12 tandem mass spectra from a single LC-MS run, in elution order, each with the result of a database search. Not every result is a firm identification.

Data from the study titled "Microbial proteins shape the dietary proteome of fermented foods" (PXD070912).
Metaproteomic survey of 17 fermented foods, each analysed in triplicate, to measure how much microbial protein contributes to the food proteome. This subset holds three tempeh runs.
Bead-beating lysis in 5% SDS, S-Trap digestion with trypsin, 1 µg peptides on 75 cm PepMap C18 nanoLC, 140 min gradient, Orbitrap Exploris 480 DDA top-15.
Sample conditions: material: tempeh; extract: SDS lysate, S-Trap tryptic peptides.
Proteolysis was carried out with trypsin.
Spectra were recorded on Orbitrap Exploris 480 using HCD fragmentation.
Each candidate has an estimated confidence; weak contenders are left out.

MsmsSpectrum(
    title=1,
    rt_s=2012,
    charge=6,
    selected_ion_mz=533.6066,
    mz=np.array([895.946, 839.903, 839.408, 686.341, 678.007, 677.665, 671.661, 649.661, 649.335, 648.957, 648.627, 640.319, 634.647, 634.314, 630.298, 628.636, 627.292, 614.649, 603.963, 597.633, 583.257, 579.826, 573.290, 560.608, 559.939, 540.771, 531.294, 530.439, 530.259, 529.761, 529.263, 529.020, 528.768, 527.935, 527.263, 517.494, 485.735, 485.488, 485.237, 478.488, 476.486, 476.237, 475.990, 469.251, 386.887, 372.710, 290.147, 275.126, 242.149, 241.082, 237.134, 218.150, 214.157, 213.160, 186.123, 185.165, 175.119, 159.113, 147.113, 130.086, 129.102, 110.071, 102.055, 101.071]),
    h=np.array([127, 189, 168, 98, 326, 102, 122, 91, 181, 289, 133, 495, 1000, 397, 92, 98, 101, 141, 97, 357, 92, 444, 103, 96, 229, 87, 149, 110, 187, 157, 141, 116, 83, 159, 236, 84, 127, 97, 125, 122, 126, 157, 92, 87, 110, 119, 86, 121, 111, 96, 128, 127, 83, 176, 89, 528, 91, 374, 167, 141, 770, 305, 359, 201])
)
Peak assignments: no assignments
Leading candidate: no peptide assigned
Precursor neutral mass: 3195.596 Da

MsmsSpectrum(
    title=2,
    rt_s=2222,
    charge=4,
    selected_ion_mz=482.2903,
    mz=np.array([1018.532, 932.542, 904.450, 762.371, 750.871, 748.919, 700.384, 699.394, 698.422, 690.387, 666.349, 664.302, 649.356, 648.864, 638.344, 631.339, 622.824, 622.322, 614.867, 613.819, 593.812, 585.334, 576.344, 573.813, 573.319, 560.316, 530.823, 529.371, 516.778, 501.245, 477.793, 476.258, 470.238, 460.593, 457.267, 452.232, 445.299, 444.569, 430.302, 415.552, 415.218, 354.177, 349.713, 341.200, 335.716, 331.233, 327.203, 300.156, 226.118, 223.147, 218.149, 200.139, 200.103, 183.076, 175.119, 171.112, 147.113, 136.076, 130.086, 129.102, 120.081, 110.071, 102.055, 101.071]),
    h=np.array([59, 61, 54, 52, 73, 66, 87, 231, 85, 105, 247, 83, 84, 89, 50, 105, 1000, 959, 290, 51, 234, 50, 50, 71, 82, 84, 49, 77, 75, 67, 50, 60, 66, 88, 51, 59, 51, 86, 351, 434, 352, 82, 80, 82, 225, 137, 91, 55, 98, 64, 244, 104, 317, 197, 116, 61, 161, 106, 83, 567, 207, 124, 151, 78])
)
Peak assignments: no assignments
Leading candidate: unknown
Precursor neutral mass: 1925.132 Da

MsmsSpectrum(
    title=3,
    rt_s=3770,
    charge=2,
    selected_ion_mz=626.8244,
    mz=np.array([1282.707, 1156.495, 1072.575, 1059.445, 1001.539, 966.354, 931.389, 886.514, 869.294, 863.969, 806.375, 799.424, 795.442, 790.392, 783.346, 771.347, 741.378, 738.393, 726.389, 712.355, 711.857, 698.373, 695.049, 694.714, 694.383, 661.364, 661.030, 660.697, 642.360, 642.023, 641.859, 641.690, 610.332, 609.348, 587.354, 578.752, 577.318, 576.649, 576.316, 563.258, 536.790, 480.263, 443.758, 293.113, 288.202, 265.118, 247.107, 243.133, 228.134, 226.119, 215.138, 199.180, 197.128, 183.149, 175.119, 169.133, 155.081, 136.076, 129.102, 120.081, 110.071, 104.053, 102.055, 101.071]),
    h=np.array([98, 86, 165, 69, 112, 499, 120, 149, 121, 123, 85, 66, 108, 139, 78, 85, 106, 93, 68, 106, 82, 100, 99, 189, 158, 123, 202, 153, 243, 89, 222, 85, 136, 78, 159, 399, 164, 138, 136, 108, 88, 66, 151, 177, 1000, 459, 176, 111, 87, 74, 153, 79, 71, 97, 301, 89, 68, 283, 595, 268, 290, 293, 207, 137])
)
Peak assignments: no assignments
Leading candidate: not identified
Precursor neutral mass: 1251.634 Da

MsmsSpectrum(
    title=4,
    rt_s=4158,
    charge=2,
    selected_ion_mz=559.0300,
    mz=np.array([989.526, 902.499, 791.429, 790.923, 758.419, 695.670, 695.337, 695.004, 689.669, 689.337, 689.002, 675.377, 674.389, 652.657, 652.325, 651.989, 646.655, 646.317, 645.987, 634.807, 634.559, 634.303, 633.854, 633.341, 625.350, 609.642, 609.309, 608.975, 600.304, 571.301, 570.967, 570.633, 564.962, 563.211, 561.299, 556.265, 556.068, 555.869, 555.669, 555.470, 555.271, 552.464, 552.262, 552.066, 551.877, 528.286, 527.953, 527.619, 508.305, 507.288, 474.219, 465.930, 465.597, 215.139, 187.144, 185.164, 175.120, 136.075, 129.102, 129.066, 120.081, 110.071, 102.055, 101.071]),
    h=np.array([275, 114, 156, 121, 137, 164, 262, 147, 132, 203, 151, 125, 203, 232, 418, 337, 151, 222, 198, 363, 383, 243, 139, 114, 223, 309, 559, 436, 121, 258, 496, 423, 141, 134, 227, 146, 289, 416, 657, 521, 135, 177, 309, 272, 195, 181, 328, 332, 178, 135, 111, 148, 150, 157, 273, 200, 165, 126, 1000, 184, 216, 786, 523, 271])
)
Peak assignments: no assignments
Leading candidate: none found
Precursor neutral mass: 1116.045 Da

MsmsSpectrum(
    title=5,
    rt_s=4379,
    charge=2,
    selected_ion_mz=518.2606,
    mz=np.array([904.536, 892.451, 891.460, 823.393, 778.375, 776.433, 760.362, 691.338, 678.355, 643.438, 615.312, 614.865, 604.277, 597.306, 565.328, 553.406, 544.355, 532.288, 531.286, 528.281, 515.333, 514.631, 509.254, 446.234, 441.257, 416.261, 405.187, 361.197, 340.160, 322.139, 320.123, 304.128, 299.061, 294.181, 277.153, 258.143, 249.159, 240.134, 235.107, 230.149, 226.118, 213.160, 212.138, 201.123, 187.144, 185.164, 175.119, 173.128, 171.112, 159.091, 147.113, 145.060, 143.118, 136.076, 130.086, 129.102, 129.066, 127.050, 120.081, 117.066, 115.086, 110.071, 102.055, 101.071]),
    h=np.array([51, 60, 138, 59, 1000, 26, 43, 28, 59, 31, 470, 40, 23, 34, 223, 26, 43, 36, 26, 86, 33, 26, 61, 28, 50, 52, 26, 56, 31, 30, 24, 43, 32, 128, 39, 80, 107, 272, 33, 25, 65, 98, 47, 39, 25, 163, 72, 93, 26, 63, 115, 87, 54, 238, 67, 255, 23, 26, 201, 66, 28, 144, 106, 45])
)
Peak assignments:
* 117.07 = a2
* 120.08 = Imm-F
* 127.05 = b2-H2O
* 129.10 = y1-H2O
* 130.09 = y1-NH3
* 136.08 = Imm-Y
* 145.06 = b2
* 147.11 = y1
* 173.13 = internal-SI-CO
* 201.12 = internal-SI
* 230.15 = a3
* 235.11 = internal-SF
* 240.13 = b3-H2O
* 258.14 = b3
* 277.15 = y2-NH3
* 294.18 = y2
* 304.13 = internal-SSF-H2O
* 322.14 = internal-SSF
* 446.23 = y7++
* 509.25 = precursor-H2O++
* 528.28 = y4
* 597.31 = y5-H2O
* 615.31 = y5
* 760.36 = y6-H2O
* 778.38 = y6
* 891.46 = y7
Leading candidate: GSIYSSFFK 98%
Elemental formula: C50H70N10O14; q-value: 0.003; Precursor neutral mass: 1034.507 Da

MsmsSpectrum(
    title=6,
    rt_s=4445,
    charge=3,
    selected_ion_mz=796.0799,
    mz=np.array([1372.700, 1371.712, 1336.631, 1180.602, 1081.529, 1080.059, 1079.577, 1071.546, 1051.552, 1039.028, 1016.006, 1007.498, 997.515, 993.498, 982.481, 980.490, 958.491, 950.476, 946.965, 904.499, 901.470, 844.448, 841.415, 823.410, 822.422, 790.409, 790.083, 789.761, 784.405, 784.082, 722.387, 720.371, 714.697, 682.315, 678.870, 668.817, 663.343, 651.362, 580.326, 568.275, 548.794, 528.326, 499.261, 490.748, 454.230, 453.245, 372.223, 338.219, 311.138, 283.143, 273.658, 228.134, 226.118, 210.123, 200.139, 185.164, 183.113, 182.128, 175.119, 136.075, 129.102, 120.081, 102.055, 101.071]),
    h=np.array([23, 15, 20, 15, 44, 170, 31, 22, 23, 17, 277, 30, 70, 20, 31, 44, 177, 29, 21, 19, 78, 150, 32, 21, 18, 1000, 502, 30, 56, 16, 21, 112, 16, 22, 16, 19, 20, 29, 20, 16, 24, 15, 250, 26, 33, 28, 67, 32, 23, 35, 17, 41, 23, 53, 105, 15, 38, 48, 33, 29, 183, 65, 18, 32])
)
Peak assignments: no assignments
Leading candidate: unidentified
Precursor neutral mass: 2385.218 Da

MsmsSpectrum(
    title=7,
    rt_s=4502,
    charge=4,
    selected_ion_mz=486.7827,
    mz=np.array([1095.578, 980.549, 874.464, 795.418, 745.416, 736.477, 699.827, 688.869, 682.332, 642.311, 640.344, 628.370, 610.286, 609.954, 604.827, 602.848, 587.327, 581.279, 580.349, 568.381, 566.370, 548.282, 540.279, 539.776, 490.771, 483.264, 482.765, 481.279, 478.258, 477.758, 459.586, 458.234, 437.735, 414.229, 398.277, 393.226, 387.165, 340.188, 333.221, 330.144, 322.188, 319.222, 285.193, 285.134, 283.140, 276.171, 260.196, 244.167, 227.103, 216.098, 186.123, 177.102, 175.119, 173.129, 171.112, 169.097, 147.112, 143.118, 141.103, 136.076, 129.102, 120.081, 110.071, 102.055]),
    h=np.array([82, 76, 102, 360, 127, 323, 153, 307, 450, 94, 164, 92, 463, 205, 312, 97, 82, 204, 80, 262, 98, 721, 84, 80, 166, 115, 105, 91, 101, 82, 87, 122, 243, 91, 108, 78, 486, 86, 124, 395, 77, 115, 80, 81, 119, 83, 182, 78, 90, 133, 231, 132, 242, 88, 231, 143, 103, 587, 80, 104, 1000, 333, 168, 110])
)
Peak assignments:
* 120.08 = Imm-F
* 143.12 = a2
* 171.11 = b2
* 175.12 = y1
* 285.19 = internal-VGK
* 322.19 = y2
* 333.22 = b7++
* 393.23 = y3
* 398.28 = internal-GKVL
* 490.77 = y9++
* 568.38 = b6
* 581.28 = y5
* 682.33 = y6
* 736.48 = b8
* 795.42 = y7
* 980.55 = y9
Leading candidate: AVGKVLPALNGKLTGMAFR selected as M+1 90%
Elemental formula: C88H151N25O22S; Precursor neutral mass: 1943.102 Da (M+1 peak)

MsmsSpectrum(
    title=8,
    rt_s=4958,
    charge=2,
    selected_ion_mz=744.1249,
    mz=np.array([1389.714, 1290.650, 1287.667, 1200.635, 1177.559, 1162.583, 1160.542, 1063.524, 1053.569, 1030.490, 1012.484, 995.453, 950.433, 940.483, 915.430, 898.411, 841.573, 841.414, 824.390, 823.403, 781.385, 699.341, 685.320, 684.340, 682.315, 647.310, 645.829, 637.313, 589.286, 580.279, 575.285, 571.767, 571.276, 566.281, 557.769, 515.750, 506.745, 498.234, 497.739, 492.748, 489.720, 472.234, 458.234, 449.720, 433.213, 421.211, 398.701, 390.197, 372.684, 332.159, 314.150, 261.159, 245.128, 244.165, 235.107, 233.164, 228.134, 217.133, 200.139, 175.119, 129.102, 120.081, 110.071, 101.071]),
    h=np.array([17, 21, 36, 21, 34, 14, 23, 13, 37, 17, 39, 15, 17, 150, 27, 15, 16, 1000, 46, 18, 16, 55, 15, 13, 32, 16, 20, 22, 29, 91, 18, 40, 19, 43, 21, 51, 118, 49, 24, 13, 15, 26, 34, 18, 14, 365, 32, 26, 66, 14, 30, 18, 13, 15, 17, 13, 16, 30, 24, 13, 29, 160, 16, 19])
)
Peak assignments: no assignments
Leading candidate: unknown
Precursor neutral mass: 1486.235 Da

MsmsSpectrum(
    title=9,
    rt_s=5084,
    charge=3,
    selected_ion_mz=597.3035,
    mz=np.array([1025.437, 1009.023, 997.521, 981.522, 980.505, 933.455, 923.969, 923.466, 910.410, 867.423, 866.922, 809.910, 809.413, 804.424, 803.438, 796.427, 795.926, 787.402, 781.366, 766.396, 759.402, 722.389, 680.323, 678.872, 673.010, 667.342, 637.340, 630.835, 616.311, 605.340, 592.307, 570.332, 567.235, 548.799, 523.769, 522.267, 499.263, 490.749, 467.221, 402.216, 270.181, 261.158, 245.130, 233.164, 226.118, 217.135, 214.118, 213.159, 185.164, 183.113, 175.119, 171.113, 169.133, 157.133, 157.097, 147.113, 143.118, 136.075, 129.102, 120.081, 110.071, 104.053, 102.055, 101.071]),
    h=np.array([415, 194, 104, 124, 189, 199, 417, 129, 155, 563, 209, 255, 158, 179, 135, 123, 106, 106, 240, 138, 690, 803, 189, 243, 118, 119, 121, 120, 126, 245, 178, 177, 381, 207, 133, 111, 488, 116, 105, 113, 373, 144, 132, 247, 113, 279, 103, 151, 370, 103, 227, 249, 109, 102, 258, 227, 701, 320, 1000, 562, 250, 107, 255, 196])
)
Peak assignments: no assignments
Leading candidate: no peptide assigned
Precursor neutral mass: 1788.889 Da

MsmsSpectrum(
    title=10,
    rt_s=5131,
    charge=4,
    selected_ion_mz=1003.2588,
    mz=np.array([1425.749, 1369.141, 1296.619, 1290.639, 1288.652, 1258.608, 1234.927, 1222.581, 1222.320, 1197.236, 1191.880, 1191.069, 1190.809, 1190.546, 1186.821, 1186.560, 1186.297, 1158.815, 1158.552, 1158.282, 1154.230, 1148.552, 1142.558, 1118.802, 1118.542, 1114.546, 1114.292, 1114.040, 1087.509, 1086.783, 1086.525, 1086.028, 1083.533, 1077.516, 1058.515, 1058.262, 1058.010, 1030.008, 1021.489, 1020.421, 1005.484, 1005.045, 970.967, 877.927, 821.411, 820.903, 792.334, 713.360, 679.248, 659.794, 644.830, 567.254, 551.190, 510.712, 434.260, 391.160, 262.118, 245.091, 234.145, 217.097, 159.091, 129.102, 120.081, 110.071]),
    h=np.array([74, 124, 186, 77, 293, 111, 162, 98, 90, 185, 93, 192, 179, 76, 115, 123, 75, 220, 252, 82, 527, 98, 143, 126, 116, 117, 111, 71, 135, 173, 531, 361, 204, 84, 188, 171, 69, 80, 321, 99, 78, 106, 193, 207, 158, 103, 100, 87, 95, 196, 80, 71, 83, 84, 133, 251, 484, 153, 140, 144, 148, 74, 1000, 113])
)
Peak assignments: no assignments
Leading candidate: no confident match
Precursor neutral mass: 4009.006 Da

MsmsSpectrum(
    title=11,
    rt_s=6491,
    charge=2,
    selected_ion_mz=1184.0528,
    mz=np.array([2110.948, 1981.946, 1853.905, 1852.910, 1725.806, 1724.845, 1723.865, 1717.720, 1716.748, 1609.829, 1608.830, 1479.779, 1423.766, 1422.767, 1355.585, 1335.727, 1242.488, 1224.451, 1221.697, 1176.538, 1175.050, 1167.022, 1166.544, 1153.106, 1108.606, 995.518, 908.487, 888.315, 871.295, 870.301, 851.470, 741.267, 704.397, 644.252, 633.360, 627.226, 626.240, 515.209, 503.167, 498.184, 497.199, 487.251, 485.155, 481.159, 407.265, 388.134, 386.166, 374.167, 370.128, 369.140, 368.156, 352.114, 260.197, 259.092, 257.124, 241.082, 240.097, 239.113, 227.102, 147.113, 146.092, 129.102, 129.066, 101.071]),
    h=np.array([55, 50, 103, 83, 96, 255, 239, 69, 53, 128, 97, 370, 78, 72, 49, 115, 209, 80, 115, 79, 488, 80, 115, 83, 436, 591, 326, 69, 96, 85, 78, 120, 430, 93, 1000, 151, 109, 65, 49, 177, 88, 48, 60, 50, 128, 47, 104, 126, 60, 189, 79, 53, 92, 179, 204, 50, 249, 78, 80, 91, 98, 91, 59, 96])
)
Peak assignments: no assignments
Leading candidate: no peptide assigned
Precursor neutral mass: 2366.091 Da

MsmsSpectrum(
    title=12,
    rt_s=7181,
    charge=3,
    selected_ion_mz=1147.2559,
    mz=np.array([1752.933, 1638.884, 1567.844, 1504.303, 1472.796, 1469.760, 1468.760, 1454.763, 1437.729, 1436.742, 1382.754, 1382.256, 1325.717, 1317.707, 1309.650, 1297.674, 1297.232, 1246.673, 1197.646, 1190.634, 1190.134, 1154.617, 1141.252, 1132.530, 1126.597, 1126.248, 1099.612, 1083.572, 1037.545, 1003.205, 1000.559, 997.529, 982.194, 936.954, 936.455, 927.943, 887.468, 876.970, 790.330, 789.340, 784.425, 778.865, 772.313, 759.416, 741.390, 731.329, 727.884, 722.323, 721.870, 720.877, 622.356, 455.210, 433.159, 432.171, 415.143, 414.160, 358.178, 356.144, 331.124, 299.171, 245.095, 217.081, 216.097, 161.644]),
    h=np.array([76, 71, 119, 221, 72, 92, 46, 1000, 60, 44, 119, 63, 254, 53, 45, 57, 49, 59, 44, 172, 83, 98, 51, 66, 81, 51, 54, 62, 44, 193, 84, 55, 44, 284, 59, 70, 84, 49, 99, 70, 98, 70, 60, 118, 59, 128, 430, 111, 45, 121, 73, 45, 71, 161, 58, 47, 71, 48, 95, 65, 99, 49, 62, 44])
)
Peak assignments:
* 216.10 = b2
* 217.08 = internal-DT
* 245.10 = internal-PM[Oxidation]
* 299.17 = internal-LNA
* 331.12 = b3
* 356.14 = internal-PEE
* 358.18 = internal-PM[Oxidation]I
* 414.16 = b4-H2O
* 415.14 = b4-NH3
* 432.17 = b4
* 455.21 = internal-PEEV
* 622.36 = y5
* 727.88 = y12++
* 759.42 = y6
* 772.31 = b7-NH3
* 784.43 = y13++
* 789.34 = b7
* 876.97 = y15++
* 887.47 = y7
* 1000.56 = y8
* 1099.61 = y9
* 1141.25 = precursor-NH3+++
* 1154.62 = y21++
* 1190.13 = y22++
* 1190.63 = y22++ isotope
* 1246.67 = y23++
* 1325.72 = y25++
* 1382.26 = y26++
* 1382.75 = y26++ isotope
* 1436.74 = y12-H2O
* 1437.73 = y12-NH3
* 1454.76 = y12
* 1504.30 = y28++
* 1567.84 = y13
* 1638.88 = y14
* 1752.93 = y15
Leading candidate: TNDTPM[Oxidation]IGTLAGANSLLNALPEEVIQHTFNLK selected as M+1 90%
Elemental formula: C150H244N40O50S; Precursor neutral mass: 3438.746 Da (M+1 peak)